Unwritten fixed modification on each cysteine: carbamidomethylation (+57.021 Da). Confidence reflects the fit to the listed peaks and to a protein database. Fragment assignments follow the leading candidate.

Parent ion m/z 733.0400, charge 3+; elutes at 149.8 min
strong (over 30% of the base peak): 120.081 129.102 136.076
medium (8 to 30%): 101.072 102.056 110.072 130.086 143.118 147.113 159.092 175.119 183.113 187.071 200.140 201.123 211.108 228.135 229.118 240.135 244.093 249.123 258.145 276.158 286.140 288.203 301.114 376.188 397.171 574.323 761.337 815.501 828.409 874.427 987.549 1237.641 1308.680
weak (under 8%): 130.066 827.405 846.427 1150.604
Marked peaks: 147.113 y(1) +K, 276.158 y(2) +E, 574.323 y(5) +NAI, 815.501 y(7) +LK, 987.549 y(9) +GD, 1150.604 y(10) +Y, 1237.641 y(11) +S, 1308.680 y(12) +A, 229.118 b(2) +LN[Deamidated], 129.102 y(1)-H2O, 130.086 y(1)-NH3, 258.145 y(2)-H2O, 130.066 y(2)-NH3++, 211.108 b(2)-H2O, 397.171 b(4)-H2O, 201.123 a(2), 187.071 internal EG, 286.140 internal EGV, 376.188 internal VEF, 102.056 imm E, 120.081 imm F, 136.076 imm Y
Interpretation: LN[Deamidated]EGVVEFASYGDLKNAIEK [0.75]; alternatively LNEGVVEFASYGDLKNAIEK at M+1 [0.15]
Taxon: Homo sapiens
Neutral mass: 2196.098 Da

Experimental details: The sample was sourced from Homo sapiens. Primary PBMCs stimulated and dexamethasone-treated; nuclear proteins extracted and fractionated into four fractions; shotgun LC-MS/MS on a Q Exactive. Experimental condition: material: peripheral blood mononuclear cells; treatment: inflammatory stimulation plus dexamethasone; extract: nuclear proteins; method: Q Exactive LC-MS/MS. Protease for the digest: trypsin. Fragmentation technique: HCD.